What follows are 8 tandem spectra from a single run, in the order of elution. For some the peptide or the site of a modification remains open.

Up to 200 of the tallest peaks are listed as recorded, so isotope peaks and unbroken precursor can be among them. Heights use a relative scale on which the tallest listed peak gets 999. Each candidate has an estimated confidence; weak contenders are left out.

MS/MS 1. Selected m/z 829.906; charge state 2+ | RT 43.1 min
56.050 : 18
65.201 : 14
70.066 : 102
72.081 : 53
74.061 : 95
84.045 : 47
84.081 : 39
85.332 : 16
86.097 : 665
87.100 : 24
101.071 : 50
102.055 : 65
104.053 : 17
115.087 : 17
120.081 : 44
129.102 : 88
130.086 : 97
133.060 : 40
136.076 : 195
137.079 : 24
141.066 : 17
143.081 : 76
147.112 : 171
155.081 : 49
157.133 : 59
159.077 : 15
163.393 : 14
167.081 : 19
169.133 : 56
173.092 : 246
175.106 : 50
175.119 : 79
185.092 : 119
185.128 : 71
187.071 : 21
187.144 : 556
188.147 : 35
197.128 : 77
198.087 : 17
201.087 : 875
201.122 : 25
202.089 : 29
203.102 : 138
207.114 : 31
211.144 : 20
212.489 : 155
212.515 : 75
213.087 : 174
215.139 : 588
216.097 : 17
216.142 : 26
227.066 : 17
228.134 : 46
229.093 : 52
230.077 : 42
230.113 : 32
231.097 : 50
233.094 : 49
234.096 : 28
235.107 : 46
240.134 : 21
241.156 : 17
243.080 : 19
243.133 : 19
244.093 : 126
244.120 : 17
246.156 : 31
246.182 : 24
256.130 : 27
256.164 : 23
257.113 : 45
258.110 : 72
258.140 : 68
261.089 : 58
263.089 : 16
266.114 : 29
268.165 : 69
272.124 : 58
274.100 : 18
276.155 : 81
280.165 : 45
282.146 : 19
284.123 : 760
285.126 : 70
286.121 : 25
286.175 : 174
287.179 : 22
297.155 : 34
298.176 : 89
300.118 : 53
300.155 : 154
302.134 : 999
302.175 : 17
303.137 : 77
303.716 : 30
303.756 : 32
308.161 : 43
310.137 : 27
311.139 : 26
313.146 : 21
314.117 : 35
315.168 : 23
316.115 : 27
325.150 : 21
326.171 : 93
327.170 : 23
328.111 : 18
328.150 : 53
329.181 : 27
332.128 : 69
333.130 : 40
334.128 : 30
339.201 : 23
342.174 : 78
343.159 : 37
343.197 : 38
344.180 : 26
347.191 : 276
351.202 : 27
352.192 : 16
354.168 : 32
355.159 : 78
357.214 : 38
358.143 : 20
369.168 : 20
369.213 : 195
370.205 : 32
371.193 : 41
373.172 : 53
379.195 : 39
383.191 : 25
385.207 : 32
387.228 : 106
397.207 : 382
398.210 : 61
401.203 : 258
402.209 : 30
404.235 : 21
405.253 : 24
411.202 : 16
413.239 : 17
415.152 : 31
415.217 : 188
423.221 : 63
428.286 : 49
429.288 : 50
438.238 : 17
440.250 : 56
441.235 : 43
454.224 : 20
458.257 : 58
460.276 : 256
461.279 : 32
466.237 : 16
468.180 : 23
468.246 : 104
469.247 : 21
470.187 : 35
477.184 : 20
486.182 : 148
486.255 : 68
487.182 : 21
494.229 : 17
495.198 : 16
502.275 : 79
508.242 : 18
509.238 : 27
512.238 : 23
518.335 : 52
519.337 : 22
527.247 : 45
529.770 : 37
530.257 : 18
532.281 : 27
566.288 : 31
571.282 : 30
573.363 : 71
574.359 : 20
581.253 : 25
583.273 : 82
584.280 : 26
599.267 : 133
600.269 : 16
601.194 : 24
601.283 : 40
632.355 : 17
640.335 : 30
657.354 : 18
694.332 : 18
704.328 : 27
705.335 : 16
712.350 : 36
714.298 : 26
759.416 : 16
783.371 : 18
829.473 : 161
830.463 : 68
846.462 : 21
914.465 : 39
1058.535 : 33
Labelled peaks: 147.112: y1 +K, 276.155: y2 +E, 347.191: y3 +A, 460.276: y4 +I, 573.363: y5 +I, 759.416: y7 +GE, 846.462: y8 +S, 1058.535: y10 +PD, 529.770: y10++, 201.087: b2 +AE, 302.134: b3 +T, 415.217: b4 +L, 486.255: b5 +A, 601.283: b6 +D, 129.102: y1-H2O, 130.086: y1-NH3, 329.181: y3-H2O, 284.123: b3-H2O, 397.207: b4-H2O, 468.246: b5-H2O, 583.273: b6-H2O, 173.092: a2, 458.257: a5, 157.133: internal-LA-CO, 159.077: internal-AD-CO, 185.092: internal-DP-CO, 185.128: internal-LA, 187.071: internal-AD, 187.144: internal-TL-CO, 197.128: internal-TL-H2O, 203.102: internal-ET-CO, 213.087: internal-DP, 215.139: internal-TL, 231.097: internal-ET, 243.133: internal-EI, 268.165: internal-TLA-H2O, 274.100: internal-SGE, 286.175: internal-TLA, 300.118: internal-PDS, 300.155: internal-LAD, 326.171: internal-ETL-H2O, 328.111: internal-DPD, 344.180: internal-ETL, 401.203: internal-TLAD, 413.239: internal-GEII, 486.182: internal-PDSGE, 599.267: internal-PDSGEI, 70.066: immonium P, 74.061: immonium T, 84.045: immonium E-H2O, 84.081: immonium K-NH3, 86.097: immonium L/I, 102.055: immonium E, 87.100: immonium L/I isotope, 188.147: internal-TL-CO isotope, 202.089: b2 isotope, 216.142: internal-TL isotope, 285.126: b3-H2O isotope, 287.179: internal-TLA isotope, 303.137: b3 isotope, 398.210: b4-H2O isotope, 402.209: internal-TLAD isotope, 461.279: y4 isotope, 469.247: b5-H2O isotope, 487.182: internal-PDSGE isotope, 584.280: b6-H2O isotope, 600.269: internal-PDSGEI isotope
Peptide call: AETLADPDSGEIIAEK 0.99

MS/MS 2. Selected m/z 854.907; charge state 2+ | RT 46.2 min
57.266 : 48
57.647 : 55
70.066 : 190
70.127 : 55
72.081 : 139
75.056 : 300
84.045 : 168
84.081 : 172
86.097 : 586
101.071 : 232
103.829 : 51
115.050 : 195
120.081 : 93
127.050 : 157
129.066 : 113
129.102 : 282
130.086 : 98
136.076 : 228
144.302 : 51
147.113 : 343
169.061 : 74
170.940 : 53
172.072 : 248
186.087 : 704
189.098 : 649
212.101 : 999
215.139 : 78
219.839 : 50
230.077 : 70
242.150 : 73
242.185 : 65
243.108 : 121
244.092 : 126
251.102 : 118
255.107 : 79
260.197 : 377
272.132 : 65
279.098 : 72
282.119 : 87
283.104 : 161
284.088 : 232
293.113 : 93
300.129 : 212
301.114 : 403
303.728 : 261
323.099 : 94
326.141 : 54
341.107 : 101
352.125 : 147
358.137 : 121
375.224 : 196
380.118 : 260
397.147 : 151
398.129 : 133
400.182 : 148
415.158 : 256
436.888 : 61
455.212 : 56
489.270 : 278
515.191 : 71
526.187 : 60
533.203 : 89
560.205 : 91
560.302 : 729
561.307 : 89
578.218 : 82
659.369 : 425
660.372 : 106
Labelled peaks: 147.113: y1 +K, 260.197: y2 +L, 375.224: y3 +D, 489.270: y4 +N, 560.302: y5 +A, 659.369: y6 +V, 115.050: b2 +GG, 172.072: b3 +G, 300.129: b4 +Q, 415.158: b5 +D, 578.218: b6 +Y, 129.102: y1-H2O, 130.086: y1-NH3, 242.185: y2-H2O, 282.119: b4-H2O, 283.104: b4-NH3, 397.147: b5-H2O, 398.129: b5-NH3, 560.205: b6-H2O, 243.108: internal-GGQ, 301.114: internal-GQD, 358.137: internal-GGQD, 400.182: internal-VAND, 72.081: immonium V, 84.045: immonium E-H2O, 84.081: immonium K-NH3, 86.097: immonium L/I, 101.071: immonium Q, 136.076: immonium Y, 561.307: y5 isotope, 660.372: y6 isotope
Peptide call: GGGQDYEETIVANDLK 0.99

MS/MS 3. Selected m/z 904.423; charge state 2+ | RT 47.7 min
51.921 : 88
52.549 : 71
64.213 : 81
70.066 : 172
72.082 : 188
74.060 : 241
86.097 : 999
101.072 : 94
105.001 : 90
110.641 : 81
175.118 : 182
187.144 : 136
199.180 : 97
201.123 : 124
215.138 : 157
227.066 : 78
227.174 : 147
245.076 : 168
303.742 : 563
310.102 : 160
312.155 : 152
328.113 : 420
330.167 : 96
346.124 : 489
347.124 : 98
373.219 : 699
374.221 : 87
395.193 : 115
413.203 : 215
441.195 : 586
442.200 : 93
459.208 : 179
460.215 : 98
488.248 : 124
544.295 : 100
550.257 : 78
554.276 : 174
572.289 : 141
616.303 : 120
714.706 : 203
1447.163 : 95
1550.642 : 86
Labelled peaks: 175.118: y1 +R, 373.219: y3 +PT, 488.248: y4 +D, 616.303: y5 +Q, 245.076: b2 +ED, 346.124: b3 +T, 459.208: b4 +L, 572.289: b5 +L, 227.066: b2-H2O, 328.113: b3-H2O, 441.195: b4-H2O, 554.276: b5-H2O, 544.295: a5, 187.144: internal-TL-CO, 199.180: internal-LL-CO, 215.138: internal-TL, 227.174: internal-LL, 312.155: internal-DTL-H2O, 330.167: internal-DTL, 70.066: immonium P, 74.060: immonium T, 86.097: immonium L/I, 101.072: immonium Q, 347.124: b3 isotope, 374.221: y3 isotope, 442.200: b4-H2O isotope, 460.215: b4 isotope
Peptide call: EDTLLINNM(ox)MQDPTR isolated at M+1 0.55; or EDTLLINNMM(ox)QDPTR isolated at M+1 0.40
Localization is not certain.

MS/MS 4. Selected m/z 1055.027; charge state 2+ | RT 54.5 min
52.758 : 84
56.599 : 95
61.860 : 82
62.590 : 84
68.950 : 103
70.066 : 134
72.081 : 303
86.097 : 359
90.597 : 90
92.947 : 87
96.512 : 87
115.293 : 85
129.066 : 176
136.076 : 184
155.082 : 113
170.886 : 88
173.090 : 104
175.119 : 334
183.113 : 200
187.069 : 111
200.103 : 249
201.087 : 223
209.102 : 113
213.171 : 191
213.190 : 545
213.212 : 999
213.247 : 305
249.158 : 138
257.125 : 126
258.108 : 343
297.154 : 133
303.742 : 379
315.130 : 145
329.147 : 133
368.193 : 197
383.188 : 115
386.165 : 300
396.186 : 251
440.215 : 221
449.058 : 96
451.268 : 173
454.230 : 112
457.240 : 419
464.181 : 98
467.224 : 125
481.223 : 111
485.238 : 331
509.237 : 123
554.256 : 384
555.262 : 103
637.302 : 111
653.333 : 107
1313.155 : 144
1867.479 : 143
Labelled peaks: 175.119: y1 +R, 451.268: y3 +YL, 129.066: b2 +AG, 200.103: b3 +A, 329.147: b4 +E, 386.165: b5 +G, 485.238: b6 +V, 467.224: b6-H2O, 554.256: b7-H2O, 653.333: b8-H2O, 457.240: a6, 258.108: internal-GAE, 315.130: internal-GAEG, 70.066: immonium P, 72.081: immonium V, 86.097: immonium L/I, 136.076: immonium Y, 555.262: b7-H2O isotope
Peptide call: AGAEGVSVTLVAPNEM(ox)DYLR isolated at M+1 0.65

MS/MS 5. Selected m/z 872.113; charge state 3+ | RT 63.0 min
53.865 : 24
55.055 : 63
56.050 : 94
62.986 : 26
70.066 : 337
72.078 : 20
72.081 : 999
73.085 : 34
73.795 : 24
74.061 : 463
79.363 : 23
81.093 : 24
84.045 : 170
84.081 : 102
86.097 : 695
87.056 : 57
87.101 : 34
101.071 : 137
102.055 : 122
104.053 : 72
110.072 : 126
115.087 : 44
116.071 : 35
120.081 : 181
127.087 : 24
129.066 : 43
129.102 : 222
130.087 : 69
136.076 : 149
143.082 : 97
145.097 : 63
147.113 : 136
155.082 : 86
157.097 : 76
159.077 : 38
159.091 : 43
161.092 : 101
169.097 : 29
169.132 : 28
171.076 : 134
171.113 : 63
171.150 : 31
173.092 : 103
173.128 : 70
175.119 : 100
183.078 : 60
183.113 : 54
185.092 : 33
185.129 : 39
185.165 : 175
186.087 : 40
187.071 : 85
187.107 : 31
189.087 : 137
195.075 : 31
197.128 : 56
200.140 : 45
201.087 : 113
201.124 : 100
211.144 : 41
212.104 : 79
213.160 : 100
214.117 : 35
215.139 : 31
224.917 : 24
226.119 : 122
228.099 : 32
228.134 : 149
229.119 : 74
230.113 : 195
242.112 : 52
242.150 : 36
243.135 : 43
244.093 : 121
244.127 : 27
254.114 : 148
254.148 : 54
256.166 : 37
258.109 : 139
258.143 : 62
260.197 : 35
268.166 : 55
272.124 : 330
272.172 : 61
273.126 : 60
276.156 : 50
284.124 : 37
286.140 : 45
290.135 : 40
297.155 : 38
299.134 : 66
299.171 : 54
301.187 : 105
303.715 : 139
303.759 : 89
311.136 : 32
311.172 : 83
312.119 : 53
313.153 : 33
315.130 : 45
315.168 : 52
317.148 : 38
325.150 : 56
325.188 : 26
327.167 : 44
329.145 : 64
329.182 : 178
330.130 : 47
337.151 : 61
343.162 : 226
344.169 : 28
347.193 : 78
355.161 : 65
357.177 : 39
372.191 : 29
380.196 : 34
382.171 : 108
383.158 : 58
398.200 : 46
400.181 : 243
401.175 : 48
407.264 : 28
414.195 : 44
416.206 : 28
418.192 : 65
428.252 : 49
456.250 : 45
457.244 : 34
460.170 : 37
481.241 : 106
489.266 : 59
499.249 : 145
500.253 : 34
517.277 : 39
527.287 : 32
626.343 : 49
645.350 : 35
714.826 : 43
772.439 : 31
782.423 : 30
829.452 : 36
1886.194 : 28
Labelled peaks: 147.113: y1 +K, 74.061: y1++, 276.156: y2 +E, 347.193: y3 +A, 782.423: y7, 189.087: b2 +TS, 290.135: b3 +T, 418.192: b5 +AG, 129.102: y1-H2O, 130.087: y1-NH3, 258.143: y2-H2O, 329.182: y3-H2O, 171.076: b2-H2O, 272.124: b3-H2O, 343.162: b4-H2O, 400.181: b5-H2O, 499.249: b6-H2O, 161.092: a2, 212.104: internal-TAG-H2O, 228.134: internal-AGV, 230.113: internal-TAG, 242.150: internal-GLA, 256.166: internal-GVV, 299.171: internal-QGL, 317.148: internal-STAG, 460.170: internal-SDQE, 72.081: immonium V, 84.045: immonium E-H2O, 84.081: immonium K-NH3, 86.097: immonium L/I, 101.071: immonium Q, 102.055: immonium E, 104.053: immonium M, 110.072: immonium H, 73.085: immonium V isotope, 87.101: immonium L/I isotope, 273.126: b3-H2O isotope, 344.169: b4-H2O isotope, 500.253: b6-H2O isotope
Peptide call: TSTAGVVSDQEM(ox)ALLQALHQGLAEK isolated at M+1 0.55

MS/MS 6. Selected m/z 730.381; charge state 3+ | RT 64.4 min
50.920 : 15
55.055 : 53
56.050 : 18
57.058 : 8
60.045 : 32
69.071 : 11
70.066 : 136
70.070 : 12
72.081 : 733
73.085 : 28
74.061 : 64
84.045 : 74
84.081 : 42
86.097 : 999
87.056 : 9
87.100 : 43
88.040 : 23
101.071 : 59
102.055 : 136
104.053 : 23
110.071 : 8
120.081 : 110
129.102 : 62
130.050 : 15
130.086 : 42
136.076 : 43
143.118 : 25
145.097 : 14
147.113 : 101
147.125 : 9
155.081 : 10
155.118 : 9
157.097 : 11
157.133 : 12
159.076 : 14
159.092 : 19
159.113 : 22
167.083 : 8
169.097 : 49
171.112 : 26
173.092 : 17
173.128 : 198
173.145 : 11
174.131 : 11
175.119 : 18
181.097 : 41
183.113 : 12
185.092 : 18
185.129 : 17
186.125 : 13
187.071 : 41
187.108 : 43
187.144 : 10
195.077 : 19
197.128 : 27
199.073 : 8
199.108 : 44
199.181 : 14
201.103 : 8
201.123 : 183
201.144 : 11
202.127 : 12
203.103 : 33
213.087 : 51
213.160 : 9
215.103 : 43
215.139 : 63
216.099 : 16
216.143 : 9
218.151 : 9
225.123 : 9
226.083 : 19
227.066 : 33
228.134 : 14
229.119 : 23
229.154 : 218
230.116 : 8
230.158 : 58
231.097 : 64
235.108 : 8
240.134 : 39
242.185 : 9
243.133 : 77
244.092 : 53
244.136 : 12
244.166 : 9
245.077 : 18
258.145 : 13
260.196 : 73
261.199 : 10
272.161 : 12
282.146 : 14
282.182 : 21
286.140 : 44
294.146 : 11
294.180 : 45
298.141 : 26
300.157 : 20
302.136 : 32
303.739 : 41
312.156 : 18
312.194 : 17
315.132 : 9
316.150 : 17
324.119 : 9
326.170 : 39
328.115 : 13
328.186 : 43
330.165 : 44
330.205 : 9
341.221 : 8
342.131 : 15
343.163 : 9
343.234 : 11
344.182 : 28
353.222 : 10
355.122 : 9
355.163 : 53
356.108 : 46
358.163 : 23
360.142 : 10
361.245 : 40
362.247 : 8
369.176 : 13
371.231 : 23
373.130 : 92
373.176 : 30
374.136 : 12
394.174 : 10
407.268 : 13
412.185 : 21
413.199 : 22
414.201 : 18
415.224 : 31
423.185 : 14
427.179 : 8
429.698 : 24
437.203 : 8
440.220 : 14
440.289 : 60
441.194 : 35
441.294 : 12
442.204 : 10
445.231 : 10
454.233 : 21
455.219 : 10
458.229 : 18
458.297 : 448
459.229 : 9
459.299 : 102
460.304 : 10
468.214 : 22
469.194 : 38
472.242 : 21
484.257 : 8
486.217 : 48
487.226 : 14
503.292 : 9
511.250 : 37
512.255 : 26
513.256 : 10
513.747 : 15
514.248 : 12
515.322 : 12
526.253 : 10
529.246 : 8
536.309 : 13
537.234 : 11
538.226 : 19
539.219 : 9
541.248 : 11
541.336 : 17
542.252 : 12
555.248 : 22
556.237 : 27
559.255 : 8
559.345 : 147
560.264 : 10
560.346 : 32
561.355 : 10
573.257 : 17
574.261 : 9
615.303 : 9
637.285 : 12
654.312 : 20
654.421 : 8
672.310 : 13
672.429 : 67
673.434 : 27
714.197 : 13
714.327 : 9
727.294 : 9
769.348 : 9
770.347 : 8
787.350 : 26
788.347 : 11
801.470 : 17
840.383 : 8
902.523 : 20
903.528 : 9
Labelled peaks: 147.113: y1 +K, 74.061: y1++, 260.196: y2 +L, 361.245: y3 +T, 458.297: y4 +P, 559.345: y5 +T, 672.429: y6 +L, 801.470: y7 +E, 902.523: y8 +T, 244.092: b2 +QD, 373.130: b3 +E, 486.217: b4 +I, 573.257: b5 +S, 787.350: b7 +VD, 129.102: y1-H2O, 130.086: y1-NH3, 242.185: y2-H2O, 343.234: y3-H2O, 440.289: y4-H2O, 541.336: y5-H2O, 654.421: y6-H2O, 226.083: b2-H2O, 227.066: b2-NH3, 355.122: b3-H2O, 356.108: b3-NH3, 468.214: b4-H2O, 469.194: b4-NH3, 555.248: b5-H2O, 654.312: b6-H2O, 840.383: b8-H2O, 101.071: a1, 216.099: a2, 143.118: internal-AV-CO, 159.076: internal-DA-CO, 159.113: internal-SV-CO, 169.097: internal-SV-H2O, 171.112: internal-AV, 173.128: internal-IS-CO, 181.097: internal-TP-H2O, 183.113: internal-IS-H2O, 187.071: internal-DA, 187.108: internal-SV, 187.144: internal-LT-CO, 197.128: internal-LT-H2O, 199.108: internal-TP, 201.123: internal-IS, 203.103: internal-ET-CO, 213.087: internal-ET-H2O, 215.103: internal-VD, 215.139: internal-LT, 225.123: internal-EI-H2O, 231.097: internal-ET, 240.134: internal-AVS-H2O, 243.133: internal-EI, 245.077: internal-DE, 258.145: internal-AVS, 282.146: internal-TPT-H2O, 286.140: internal-VDA, 294.180: internal-LTP-H2O, 300.157: internal-TPT, 302.136: internal-SVD, 312.156: internal-EIS-H2O, 312.194: internal-LTP, 326.170: internal-LET-H2O, 330.165: internal-EIS, 342.131: internal-ETE-H2O, 344.182: internal-LET, 358.163: internal-DEI, 360.142: internal-ETE, 371.231: internal-AVSL, 445.231: internal-TELT, 60.045: immonium S, 70.066: immonium P, 72.081: immonium V, 84.045: immonium E-H2O, 84.081: immonium K-NH3, 86.097: immonium L/I, 88.040: immonium D, 102.055: immonium E, 73.085: immonium V isotope, 87.100: immonium L/I isotope, 174.131: internal-IS-CO isotope, 202.127: internal-IS isotope, 216.143: internal-LT isotope, 244.136: internal-EI isotope, 261.199: y2 isotope, 362.247: y3 isotope, 374.136: b3 isotope, 441.294: y4-H2O isotope, 459.299: y4 isotope, 460.304: y4 2nd isotope, 487.226: b4 isotope, 560.346: y5 isotope, 574.261: b5 isotope, 673.434: y6 isotope, 788.347: b7 isotope, 903.528: y8 isotope
Peptide call: QDEISVDAVSLETELTPTLK isolated at M+1 0.99

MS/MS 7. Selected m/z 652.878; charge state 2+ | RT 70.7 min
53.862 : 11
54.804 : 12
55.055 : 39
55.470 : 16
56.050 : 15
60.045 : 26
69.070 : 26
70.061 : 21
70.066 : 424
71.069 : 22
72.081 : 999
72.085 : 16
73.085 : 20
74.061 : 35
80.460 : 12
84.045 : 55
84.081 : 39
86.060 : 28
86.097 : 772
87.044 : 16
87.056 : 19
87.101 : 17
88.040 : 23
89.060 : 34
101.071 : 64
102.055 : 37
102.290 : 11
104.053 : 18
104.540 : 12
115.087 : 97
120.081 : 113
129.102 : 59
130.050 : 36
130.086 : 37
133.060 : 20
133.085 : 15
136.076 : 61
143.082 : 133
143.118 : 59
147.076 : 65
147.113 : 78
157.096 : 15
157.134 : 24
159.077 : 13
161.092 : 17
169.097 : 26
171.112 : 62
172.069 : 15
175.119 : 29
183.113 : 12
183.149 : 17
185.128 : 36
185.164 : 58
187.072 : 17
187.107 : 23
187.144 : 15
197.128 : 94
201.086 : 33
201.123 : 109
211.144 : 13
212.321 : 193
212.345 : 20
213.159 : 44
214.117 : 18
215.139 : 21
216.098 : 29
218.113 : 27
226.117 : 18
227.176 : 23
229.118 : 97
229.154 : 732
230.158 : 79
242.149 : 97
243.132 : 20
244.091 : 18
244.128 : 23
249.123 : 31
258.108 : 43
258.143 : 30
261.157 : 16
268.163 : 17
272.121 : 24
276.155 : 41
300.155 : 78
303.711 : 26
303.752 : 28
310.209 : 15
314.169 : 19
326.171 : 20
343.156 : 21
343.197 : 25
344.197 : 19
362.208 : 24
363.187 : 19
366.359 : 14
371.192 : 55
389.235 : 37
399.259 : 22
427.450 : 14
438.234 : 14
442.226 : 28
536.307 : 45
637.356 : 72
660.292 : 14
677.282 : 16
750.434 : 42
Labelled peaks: 147.113: y1 +K, 276.155: y2 +E, 389.235: y3 +L, 536.307: y4 +F, 637.356: y5 +T, 750.434: y6 +I, 143.082: b2 +AA, 242.149: b3 +V, 371.192: b4 +E, 442.226: b5 +A, 129.102: y1-H2O, 130.086: y1-NH3, 258.143: y2-H2O, 115.087: a2, 343.197: a4, 143.118: internal-AV-CO, 157.134: internal-AL-CO, 171.112: internal-AV, 185.128: internal-AL, 187.144: internal-IT-CO, 197.128: internal-IT-H2O, 201.086: internal-EA, 201.123: internal-VE-CO, 215.139: internal-IT, 227.176: internal-LI, 229.118: internal-VE, 243.132: internal-LE, 249.123: internal-TF, 261.157: internal-FL, 300.155: internal-AVE, 314.169: internal-EAL, 344.197: internal-ITF-H2O, 362.208: internal-ITF, 399.259: internal-ALIT, 72.081: immonium V, 74.061: immonium T, 84.045: immonium E-H2O, 84.081: immonium K-NH3, 86.097: immonium L/I, 102.055: immonium E, 120.081: immonium F, 73.085: immonium V isotope, 87.101: immonium L/I isotope
Peptide call: AAVEALITFLEK 0.98

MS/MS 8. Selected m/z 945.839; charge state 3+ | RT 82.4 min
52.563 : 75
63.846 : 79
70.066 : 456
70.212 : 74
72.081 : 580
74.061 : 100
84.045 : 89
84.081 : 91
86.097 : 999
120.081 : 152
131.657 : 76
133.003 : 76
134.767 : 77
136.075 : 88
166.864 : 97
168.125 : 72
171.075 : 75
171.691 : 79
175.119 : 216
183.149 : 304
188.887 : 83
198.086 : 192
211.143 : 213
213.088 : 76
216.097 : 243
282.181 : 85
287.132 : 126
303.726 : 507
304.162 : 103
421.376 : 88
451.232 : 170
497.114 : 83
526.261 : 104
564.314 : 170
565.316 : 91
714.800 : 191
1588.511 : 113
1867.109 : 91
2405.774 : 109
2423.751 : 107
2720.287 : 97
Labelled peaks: 175.119: y1 +R, 304.162: y2 +E, 451.232: y3 +F, 564.314: y4 +L, 216.097: b3 +GSA, 287.132: b4 +A, 198.086: b3-H2O, 526.261: b7-H2O, 183.149: internal-PL-CO, 211.143: internal-PL, 213.088: internal-DP, 282.181: internal-PLA, 70.066: immonium P, 72.081: immonium V, 74.061: immonium T, 84.045: immonium E-H2O, 86.097: immonium L/I, 120.081: immonium F, 136.075: immonium Y, 565.316: y4 isotope
Peptide call: GSAAGSLVAYTLGITNVDPLAEGLLFER isolated at M+1 0.60

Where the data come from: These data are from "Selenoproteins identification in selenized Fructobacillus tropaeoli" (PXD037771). This sample is of Fructobacillus tropaeoli origin. Cell-free extract separated by SEC (Superdex 200) with ICP-MS detection of Se; main peak collected, reduced (DTT), alkylated (iodoacetamide), trypsin digested on filter; nanoLC C18 90 min gradient, Q Exactive HF MS/MS. Experimental condition: strain: CRL 2034; material: cell-free extract; medium: MRSf; time: 24 h growth; extract: size-exclusion chromatography selenium peak fraction, trypsin digest. Protease for the digest: trypsin. Fragmentation was carried out by HCD, with Q Exactive HF as the instrument.